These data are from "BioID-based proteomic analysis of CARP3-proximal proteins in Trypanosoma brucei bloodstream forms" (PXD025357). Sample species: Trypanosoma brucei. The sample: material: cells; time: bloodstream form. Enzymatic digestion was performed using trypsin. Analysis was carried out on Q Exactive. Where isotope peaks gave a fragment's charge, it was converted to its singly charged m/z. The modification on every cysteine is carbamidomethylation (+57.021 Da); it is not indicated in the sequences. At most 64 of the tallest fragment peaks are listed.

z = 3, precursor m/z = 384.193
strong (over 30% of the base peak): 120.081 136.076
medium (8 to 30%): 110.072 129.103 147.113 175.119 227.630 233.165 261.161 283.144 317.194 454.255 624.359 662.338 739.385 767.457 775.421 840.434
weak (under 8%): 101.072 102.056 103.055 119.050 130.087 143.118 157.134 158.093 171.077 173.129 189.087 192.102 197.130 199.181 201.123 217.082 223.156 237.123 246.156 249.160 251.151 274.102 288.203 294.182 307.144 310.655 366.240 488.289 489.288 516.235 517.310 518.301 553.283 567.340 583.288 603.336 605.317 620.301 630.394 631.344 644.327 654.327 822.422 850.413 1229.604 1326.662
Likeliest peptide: FYTDGLHAAR
Match confidence: 99%
Modifications: none
Matched intensity: 61%
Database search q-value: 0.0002
Residues whose order the peaks leave open: F1-Y2
Labelled peaks: 110.072 -> Imm-H, 120.081 -> Imm-F, 136.076 -> Imm-Y, 158.093 -> y1-NH3, 175.119 -> y1, 189.087 -> int TD-CO, 217.082 -> int TD, 223.156 -> int LH-CO, 227.630 -> y4²⁺, 246.156 -> y2, 251.151 -> int LH, 274.102 -> int TDG, 283.144 -> a2, 317.194 -> y3, 454.255 -> y4, 567.340 -> y5, 624.359 -> y6, 739.385 -> y7, 822.422 -> y8-H2O, 840.434 -> y8